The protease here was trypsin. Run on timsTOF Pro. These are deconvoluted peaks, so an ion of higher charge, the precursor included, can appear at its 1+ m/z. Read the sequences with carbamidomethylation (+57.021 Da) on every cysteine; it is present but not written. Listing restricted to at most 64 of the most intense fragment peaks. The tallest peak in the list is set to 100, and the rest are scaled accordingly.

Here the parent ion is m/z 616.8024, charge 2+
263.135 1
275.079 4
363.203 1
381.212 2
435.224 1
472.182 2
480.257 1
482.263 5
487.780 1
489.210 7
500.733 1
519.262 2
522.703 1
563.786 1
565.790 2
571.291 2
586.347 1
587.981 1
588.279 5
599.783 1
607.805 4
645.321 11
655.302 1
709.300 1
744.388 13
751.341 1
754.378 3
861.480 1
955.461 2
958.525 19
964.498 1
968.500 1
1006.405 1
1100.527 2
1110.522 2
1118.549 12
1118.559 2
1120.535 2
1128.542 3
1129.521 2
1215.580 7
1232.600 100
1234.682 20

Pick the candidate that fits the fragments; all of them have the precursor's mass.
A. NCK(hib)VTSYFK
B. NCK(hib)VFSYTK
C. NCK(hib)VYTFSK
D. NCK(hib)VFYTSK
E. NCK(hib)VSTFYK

C. b and y ions matched to peaks: 7 for A, 7 for B, 10 for C, 7 for D and 7 for E.

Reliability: strong
Assigned peaks: 1232.600 (p), 958.525 (y_7), 744.388 (y_6), 645.321 (y_5), 489.210 (b_3), 482.263 (y_4), 588.279 (b_4), 275.079 (b_2), 381.212 (y_3), 472.182 (b_3-17), 1118.559 (y_8), 363.203 (y_3-18), 751.341 (b_5)